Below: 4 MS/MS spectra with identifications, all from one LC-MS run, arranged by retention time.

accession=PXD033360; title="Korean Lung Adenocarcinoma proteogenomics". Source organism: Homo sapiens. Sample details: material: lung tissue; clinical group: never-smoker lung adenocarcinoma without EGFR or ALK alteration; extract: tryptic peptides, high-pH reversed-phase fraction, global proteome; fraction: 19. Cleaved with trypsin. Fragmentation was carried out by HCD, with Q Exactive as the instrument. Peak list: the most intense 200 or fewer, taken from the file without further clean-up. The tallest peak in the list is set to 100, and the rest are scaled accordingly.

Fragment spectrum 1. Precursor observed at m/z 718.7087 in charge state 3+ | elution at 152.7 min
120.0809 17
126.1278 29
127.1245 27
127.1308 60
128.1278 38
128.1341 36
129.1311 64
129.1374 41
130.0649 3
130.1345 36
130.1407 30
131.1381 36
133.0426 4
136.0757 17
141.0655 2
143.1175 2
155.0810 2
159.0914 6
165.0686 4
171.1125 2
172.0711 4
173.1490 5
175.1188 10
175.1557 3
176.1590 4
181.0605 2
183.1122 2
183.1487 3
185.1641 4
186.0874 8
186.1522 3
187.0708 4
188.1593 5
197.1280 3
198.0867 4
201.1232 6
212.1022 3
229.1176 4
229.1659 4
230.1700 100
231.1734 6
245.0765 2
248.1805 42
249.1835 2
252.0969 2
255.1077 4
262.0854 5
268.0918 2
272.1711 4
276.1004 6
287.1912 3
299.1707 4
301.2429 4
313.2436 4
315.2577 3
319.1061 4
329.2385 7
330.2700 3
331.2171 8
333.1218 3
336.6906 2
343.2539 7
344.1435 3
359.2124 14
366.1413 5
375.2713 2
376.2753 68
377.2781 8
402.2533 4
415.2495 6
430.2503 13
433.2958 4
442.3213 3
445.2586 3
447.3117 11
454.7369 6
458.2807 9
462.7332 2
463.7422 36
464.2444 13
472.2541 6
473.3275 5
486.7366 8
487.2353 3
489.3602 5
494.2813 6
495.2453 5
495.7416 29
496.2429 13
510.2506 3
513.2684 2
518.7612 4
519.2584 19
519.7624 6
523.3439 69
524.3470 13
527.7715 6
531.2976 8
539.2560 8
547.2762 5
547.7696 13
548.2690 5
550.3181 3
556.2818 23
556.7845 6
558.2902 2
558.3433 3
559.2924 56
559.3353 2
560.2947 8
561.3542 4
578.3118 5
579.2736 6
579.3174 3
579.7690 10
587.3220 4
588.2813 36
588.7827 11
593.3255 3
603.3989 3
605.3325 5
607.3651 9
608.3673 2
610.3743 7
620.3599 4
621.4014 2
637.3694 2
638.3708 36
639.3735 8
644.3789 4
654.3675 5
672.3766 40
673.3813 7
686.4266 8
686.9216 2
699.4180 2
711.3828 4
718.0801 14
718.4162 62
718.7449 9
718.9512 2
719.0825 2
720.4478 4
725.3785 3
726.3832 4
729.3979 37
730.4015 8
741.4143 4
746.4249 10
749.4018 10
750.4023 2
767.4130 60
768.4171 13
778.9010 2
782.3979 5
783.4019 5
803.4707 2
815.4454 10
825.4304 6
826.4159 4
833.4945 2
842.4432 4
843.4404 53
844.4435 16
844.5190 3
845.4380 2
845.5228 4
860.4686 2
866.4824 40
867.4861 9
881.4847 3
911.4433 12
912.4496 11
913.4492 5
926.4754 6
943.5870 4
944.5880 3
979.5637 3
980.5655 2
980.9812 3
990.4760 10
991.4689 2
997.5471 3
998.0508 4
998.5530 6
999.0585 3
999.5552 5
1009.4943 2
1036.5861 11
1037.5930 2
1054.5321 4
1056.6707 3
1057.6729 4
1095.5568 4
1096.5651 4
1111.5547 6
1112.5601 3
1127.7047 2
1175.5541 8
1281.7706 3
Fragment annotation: [(376.28, "y1 +K[TMT6plex]"), (523.34, "y2 +F"), (638.37, "y3 +D"), (767.41, "y4 +E"), (866.48, "y5 +V"), (979.56, "y6 +L"), (1036.59, "y7 +G"), (359.21, "b1 +[TMT6plex]-E"), (430.25, "b2 +A"), (559.29, "b3 +E"), (672.38, "b4 +L"), (729.40, "b5 +G"), (843.44, "b6 +N"), (990.48, "b7 +M[Oxidation]"), (1175.55, "b9 +QG"), (620.36, "y3-H2O"), (749.40, "y4-H2O"), (654.37, "b4-H2O"), (711.38, "b5-H2O"), (825.43, "b6-H2O"), (826.42, "b6-NH3"), (926.48, "b7-CH4SO"), (1054.53, "b8-CH4SO"), (1111.55, "b9-CH4SO"), (331.22, "a1"), (402.25, "a2"), (531.30, "a3"), (644.38, "a4"), (815.45, "a6"), (143.12, "int LG-CO"), (171.11, "int LG"), (172.07, "int GN"), (186.09, "int QG"), (201.12, "int VE-CO"), (229.12, "int VE"), (245.08, "int ED"), (262.09, "int NM[Oxidation]"), (276.10, "int M[Oxidation]Q"), (299.17, "int QGL"), (319.11, "int GNM[Oxidation]"), (333.12, "int M[Oxidation]QG"), (344.14, "int VED"), (120.08, "imm(F)"), (230.17, "whole tag"), (126.13, "tag reporter"), (127.12, "tag reporter"), (127.13, "tag reporter"), (128.13, "tag reporter"), (128.13, "tag reporter"), (129.13, "tag reporter"), (129.14, "tag reporter"), (130.13, "tag reporter"), (130.14, "tag reporter"), (131.14, "tag reporter"), (231.17, "whole tag isotope"), (377.28, "y1 isotope"), (524.35, "y2 isotope"), (560.29, "b3 isotope"), (639.37, "y3 isotope"), (673.38, "b4 isotope"), (730.40, "b5 isotope"), (750.40, "y4-H2O isotope"), (768.42, "y4 isotope"), (844.44, "b6 isotope"), (867.49, "y5 isotope"), (980.57, "y6 isotope"), (1037.59, "y7 isotope"), (1112.56, "b9-CH4SO isotope")]
Top hit: [TMT6plex]-EAELGNM[Oxidation]QGLVEDFK[TMT6plex] - 99%
Protein's organism: Homo sapiens; Termini: one end was not made by the enzyme; Residues whose order the peaks leave open: none

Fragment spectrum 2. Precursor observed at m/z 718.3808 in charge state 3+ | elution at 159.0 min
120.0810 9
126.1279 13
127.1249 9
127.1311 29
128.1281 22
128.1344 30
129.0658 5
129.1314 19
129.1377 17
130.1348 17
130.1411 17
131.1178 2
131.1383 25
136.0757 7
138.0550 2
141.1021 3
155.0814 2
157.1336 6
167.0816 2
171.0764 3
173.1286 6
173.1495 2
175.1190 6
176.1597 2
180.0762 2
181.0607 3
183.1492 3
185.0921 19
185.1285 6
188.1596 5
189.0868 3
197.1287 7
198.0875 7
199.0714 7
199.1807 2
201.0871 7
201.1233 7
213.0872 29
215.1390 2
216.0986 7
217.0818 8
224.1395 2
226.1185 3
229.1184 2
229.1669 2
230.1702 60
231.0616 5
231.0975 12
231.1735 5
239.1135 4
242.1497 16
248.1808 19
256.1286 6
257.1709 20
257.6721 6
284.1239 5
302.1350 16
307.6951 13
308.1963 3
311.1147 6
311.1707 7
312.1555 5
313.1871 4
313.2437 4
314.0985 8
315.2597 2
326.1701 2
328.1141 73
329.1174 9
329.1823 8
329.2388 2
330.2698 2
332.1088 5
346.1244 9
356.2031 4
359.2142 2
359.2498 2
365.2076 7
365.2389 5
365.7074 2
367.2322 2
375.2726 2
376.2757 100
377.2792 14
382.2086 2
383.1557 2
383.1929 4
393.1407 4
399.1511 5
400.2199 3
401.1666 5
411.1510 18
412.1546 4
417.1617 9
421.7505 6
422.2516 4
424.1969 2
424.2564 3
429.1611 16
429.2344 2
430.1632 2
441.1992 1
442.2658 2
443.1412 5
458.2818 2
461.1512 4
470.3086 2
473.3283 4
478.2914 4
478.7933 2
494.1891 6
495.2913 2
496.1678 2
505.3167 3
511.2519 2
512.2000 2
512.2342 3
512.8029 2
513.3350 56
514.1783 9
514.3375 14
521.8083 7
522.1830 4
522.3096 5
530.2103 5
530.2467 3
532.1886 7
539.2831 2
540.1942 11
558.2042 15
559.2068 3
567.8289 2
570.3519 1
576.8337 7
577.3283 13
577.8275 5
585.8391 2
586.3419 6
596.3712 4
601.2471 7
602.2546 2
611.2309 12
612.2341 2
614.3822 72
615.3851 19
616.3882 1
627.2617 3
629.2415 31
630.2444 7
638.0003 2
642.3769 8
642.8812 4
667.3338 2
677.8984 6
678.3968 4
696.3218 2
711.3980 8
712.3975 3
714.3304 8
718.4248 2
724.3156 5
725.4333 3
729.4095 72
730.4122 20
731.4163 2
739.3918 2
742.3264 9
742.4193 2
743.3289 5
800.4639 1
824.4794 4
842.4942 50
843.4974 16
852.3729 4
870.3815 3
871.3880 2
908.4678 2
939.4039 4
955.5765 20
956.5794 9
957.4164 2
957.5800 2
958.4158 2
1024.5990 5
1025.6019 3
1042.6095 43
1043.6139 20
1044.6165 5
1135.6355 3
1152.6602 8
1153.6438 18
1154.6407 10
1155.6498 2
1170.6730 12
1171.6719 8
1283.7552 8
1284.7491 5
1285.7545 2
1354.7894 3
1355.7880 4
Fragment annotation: [(376.28, "y1 +K[TMT6plex]"), (513.34, "y2 +H"), (257.17, "y2++"), (614.38, "y3 +T"), (307.70, "y3++"), (729.41, "y4 +D"), (365.21, "y4++"), (842.49, "y5 +I"), (421.75, "y5++"), (955.58, "y6 +L"), (478.29, "y6++"), (1042.61, "y7 +S"), (521.81, "y7++"), (1170.67, "y8 +Q"), (585.84, "y8++"), (1283.76, "y9 +L"), (642.38, "y9++"), (1354.79, "y10 +A"), (677.90, "y10++"), (742.42, "y11++ +E"), (638.00, "y15+++"), (242.15, "b3 +GAL"), (870.38, "b9"), (359.25, "y1-NH3"), (596.37, "y3-H2O"), (711.40, "y4-H2O"), (356.20, "y4-H2O++"), (824.48, "y5-H2O"), (1024.60, "y7-H2O"), (512.80, "y7-H2O++"), (1152.66, "y8-H2O"), (1153.64, "y8-NH3"), (576.83, "y8-H2O++"), (577.33, "y8-NH3++"), (224.14, "b3-H2O"), (852.37, "b9-H2O"), (157.13, "int AL-CO"), (173.13, "int SL-CO"), (185.09, "int PD-CO"), (185.13, "int AL"), (189.09, "int DT-CO"), (198.09, "int QS-H2O"), (199.07, "int DT-H2O"), (201.09, "int EA"), (201.12, "int SL"), (213.09, "int PD"), (216.10, "int QS"), (217.08, "int DT"), (229.12, "int ID"), (231.06, "int DD"), (231.10, "int TE"), (239.11, "int TH"), (284.12, "int TEA-H2O"), (302.14, "int TEA"), (311.17, "int LQS-H2O"), (313.19, "int ALQ"), (314.10, "int DDT-H2O"), (326.17, "int LPD"), (328.11, "int PDD"), (329.18, "int LQS"), (332.11, "int DDT"), (346.12, "int DTE"), (400.22, "int ALQS"), (417.16, "int DTEA"), (429.16, "int PDDT"), (429.23, "int SLID"), (441.20, "int LPDD"), (442.27, "int LQSL"), (461.15, "int DDTE"), (558.20, "int PDDTE"), (629.24, "int PDDTEA"), (230.17, "whole tag"), (126.13, "tag reporter"), (127.12, "tag reporter"), (127.13, "tag reporter"), (128.13, "tag reporter"), (128.13, "tag reporter"), (129.13, "tag reporter"), (129.14, "tag reporter"), (130.13, "tag reporter"), (130.14, "tag reporter"), (131.14, "tag reporter"), (231.17, "whole tag isotope"), (257.67, "y2++ isotope"), (308.20, "y3++ isotope"), (329.12, "int PDD isotope"), (365.71, "y4++ isotope"), (377.28, "y1 isotope"), (422.25, "y5++ isotope"), (430.16, "int PDDT isotope"), (478.79, "y6++ isotope"), (514.34, "y2 isotope"), (522.31, "y7++ isotope"), (559.21, "int PDDTE isotope"), (577.83, "y8-NH3++ isotope"), (615.39, "y3 isotope"), (616.39, "y3 2nd isotope"), (630.24, "int PDDTEA isotope"), (642.88, "y9++ isotope"), (678.40, "y10++ isotope"), (712.40, "y4-H2O isotope"), (730.41, "y4 isotope"), (731.42, "y4 2nd isotope"), (843.50, "y5 isotope"), (871.39, "b9 isotope"), (956.58, "y6 isotope"), (957.58, "y6 2nd isotope"), (1025.60, "y7-H2O isotope"), (1043.61, "y7 isotope"), (1044.62, "y7 2nd isotope"), (1154.64, "y8-NH3 isotope"), (1155.65, "y8-NH3 2nd isotope"), (1171.67, "y8 isotope"), (1284.75, "y9 isotope"), (1285.75, "y9 2nd isotope"), (1355.79, "y10 isotope")]
Top hit: GALPDDTEALQSLIDTHK[TMT6plex] - 99%
Protein's organism: Homo sapiens; Residues whose order the peaks leave open: G1-L3, P4-T7

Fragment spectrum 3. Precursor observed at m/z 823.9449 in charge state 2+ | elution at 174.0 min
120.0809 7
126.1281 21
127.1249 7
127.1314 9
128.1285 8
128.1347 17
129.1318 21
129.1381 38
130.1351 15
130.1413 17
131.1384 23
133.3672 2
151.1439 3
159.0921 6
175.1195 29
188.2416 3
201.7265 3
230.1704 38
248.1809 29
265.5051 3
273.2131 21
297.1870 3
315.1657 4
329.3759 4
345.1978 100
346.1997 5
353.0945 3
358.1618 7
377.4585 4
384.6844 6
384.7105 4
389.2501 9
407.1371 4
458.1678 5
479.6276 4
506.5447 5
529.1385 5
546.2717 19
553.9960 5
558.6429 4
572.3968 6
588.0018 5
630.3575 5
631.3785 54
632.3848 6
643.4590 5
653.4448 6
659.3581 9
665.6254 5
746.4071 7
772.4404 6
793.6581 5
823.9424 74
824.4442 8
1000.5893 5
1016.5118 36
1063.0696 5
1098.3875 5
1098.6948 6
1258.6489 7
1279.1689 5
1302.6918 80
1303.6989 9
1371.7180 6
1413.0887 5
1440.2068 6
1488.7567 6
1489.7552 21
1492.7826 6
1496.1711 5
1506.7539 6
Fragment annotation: [(175.12, "y1 +R"), (389.25, "y3 +TL"), (631.38, "y5 +LE"), (746.41, "y6 +D"), (1302.69, "y11"), (345.20, "b1 +[TMT6plex]-N[Deamidated]"), (546.27, "b3 +SN"), (659.36, "b4 +I"), (772.44, "b5 +L"), (1016.51, "b7 +ED"), (1258.65, "b9 +LE"), (823.94, "precursor++"), (315.17, "int SNI"), (358.16, "int LED"), (230.17, "whole tag"), (126.13, "tag reporter"), (127.12, "tag reporter"), (127.13, "tag reporter"), (128.13, "tag reporter"), (128.13, "tag reporter"), (129.13, "tag reporter"), (129.14, "tag reporter"), (130.14, "tag reporter"), (130.14, "tag reporter"), (131.14, "tag reporter"), (346.20, "b1 isotope"), (632.38, "y5 isotope"), (824.44, "precursor++ isotope"), (1303.70, "y11 isotope")]
Top hit: [TMT6plex]-N[Deamidated]SNILEDLETLR - 99%
Protein's organism: Homo sapiens; Residues whose order the peaks leave open: S2-N3, L8-E9, T10-L11

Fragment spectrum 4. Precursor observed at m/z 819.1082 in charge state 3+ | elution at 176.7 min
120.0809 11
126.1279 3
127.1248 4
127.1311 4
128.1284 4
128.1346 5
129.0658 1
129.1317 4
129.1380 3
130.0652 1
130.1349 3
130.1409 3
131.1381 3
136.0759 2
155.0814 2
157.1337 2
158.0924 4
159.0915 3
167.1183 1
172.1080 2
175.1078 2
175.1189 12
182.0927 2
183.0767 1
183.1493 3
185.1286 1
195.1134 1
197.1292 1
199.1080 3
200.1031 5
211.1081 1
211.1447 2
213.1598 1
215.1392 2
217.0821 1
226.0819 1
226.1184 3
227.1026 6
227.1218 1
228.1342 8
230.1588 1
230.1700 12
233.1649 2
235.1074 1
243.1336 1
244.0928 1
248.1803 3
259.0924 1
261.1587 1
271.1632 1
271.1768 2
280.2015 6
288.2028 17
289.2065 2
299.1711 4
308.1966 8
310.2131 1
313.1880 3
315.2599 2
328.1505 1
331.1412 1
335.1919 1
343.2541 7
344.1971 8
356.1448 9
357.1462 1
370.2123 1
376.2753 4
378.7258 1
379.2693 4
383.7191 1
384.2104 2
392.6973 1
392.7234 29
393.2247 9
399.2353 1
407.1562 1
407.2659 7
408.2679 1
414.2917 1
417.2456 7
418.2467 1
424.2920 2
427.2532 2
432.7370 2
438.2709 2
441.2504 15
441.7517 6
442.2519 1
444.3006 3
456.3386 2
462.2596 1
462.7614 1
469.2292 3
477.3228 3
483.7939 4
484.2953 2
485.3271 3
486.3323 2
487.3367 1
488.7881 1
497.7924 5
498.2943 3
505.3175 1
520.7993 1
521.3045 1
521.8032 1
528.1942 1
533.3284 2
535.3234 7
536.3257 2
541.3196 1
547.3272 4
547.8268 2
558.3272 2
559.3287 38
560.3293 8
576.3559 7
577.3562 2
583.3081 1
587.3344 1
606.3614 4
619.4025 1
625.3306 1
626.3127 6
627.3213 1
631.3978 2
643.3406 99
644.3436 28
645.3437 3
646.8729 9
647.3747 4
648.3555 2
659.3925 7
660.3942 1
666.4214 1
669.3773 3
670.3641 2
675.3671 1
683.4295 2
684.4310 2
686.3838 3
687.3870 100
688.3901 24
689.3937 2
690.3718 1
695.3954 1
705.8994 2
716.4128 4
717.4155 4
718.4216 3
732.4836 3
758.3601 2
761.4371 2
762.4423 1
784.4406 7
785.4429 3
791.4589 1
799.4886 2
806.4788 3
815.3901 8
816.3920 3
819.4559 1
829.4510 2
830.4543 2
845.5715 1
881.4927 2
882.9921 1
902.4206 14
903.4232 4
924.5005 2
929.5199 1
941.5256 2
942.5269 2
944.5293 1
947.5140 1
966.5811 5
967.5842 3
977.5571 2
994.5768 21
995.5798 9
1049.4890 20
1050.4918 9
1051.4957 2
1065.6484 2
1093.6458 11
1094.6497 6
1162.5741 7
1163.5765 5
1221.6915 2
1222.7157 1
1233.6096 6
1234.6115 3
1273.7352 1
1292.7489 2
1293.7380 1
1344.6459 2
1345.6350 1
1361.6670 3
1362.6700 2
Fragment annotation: [(175.12, "y1 +R"), (288.20, "y2 +I"), (417.25, "y3 +E"), (643.34, "y5 +PE"), (758.36, "y6 +D"), (815.39, "y7 +G"), (902.42, "y8 +S"), (1049.49, "y9 +F"), (1162.57, "y10 +I"), (1233.61, "y11 +A"), (1361.67, "y12 +Q"), (343.25, "b1 +[TMT6plex]-L"), (444.30, "b2 +T"), (559.33, "b3 +D"), (687.39, "b4 +Q"), (784.44, "b5 +P"), (881.49, "b6 +P"), (994.58, "b7 +L"), (1093.65, "b8 +V"), (1292.75, "b10 +QA"), (158.09, "y1-NH3"), (271.18, "y2-NH3"), (399.24, "y3-H2O"), (625.33, "y5-H2O"), (626.31, "y5-NH3"), (1344.65, "y12-NH3"), (541.32, "b3-H2O"), (669.38, "b4-H2O"), (670.36, "b4-NH3"), (977.56, "b7-NH3"), (315.26, "a1"), (659.39, "a4"), (966.58, "a7"), (1065.65, "a8"), (157.13, "int AI-CO"), (167.12, "int PP-CO"), (172.11, "int QA-CO"), (183.15, "int PL-CO"), (185.13, "int AI"), (195.11, "int PP"), (199.11, "int PE-CO"), (200.10, "int QA"), (211.14, "int PL"), (213.16, "int LV"), (215.14, "int EI-CO"), (217.08, "int TD"), (226.12, "int QP"), (227.10, "int PE"), (228.13, "int VQ"), (233.16, "int IF-CO"), (235.11, "int FS"), (243.13, "int EI"), (244.09, "int DQ"), (259.09, "int EE"), (261.16, "int IF"), (299.17, "int VQA"), (308.20, "int PPL"), (310.21, "int PLV"), (313.19, "int QAI"), (356.14, "int PEE"), (407.16, "int FSGD"), (407.27, "int PPLV"), (438.27, "int PLVQ"), (469.23, "int PEEI"), (535.32, "int PPLVQ"), (606.36, "int PPLVQA"), (120.08, "imm(F)"), (230.17, "whole tag"), (126.13, "tag reporter"), (127.12, "tag reporter"), (127.13, "tag reporter"), (128.13, "tag reporter"), (128.13, "tag reporter"), (129.13, "tag reporter"), (129.14, "tag reporter"), (130.13, "tag reporter"), (130.14, "tag reporter"), (131.14, "tag reporter"), (227.12, "int QP isotope"), (289.21, "y2 isotope"), (357.15, "int PEE isotope"), (408.27, "int PPLV isotope"), (418.25, "y3 isotope"), (536.33, "int PPLVQ isotope"), (560.33, "b3 isotope"), (627.32, "y5-NH3 isotope"), (644.34, "y5 isotope"), (645.34, "y5 2nd isotope"), (660.39, "a4 isotope"), (688.39, "b4 isotope"), (689.39, "b4 2nd isotope"), (785.44, "b5 isotope"), (816.39, "y7 isotope"), (903.42, "y8 isotope"), (967.58, "a7 isotope"), (995.58, "b7 isotope"), (1050.49, "y9 isotope"), (1051.50, "y9 2nd isotope"), (1094.65, "b8 isotope"), (1163.58, "y10 isotope"), (1234.61, "y11 isotope"), (1362.67, "y12 isotope")]
Top hit: [TMT6plex]-LTDQPPLVQAIFSGDPEEIR isolated at M+1 - 99%
Protein's organism: Homo sapiens; Residues whose order the peaks leave open: P16-E17